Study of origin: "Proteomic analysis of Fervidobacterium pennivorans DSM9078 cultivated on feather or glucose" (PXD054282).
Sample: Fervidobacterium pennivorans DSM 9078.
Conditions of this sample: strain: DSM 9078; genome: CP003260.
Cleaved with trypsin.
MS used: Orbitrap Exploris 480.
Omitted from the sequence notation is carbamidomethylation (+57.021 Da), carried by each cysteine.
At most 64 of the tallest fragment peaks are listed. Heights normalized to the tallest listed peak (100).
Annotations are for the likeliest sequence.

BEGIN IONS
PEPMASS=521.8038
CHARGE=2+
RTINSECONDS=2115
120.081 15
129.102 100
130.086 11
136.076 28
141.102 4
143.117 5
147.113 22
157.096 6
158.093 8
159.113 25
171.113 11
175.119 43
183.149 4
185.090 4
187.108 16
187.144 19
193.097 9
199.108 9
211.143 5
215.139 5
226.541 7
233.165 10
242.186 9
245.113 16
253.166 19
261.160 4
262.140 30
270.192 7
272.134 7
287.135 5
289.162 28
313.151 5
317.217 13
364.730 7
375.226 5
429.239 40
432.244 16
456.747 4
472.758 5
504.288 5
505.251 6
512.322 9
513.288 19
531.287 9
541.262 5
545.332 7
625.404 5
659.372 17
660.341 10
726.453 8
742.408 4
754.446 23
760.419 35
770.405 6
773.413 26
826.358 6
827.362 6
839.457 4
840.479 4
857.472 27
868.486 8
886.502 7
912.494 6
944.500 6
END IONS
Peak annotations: y1 = 175.12, y2 = 289.16, y6 = 773.41, b6 = 754.45, b2-NH3 = 253.17, precursor-NH3 2+ = 513.29, b4 = 512.32, y4 = 531.29, b7 = 868.49, y1-NH3 = 158.09, a6 = 726.45, b2 = 270.19, y2-NH3 = 272.13, y7-NH3 = 912.49, b5 = 625.40, y7-NH3 2+ = 456.75
Peptide candidates:
1. LRLELENR	near certain, 99%
PTMs: none
Formula: C44H79N15O14
Monoisotopic mass: 1041.5931 Da
Error: -0.0 ppm
Protein match: Diguanylate cyclase (GGDEF) domain-containing protein (Ferpe_0785, H9UBK9)
Neutral mass: 1041.593 Da
Residues the ladder does not order: L1-R2, L3-E4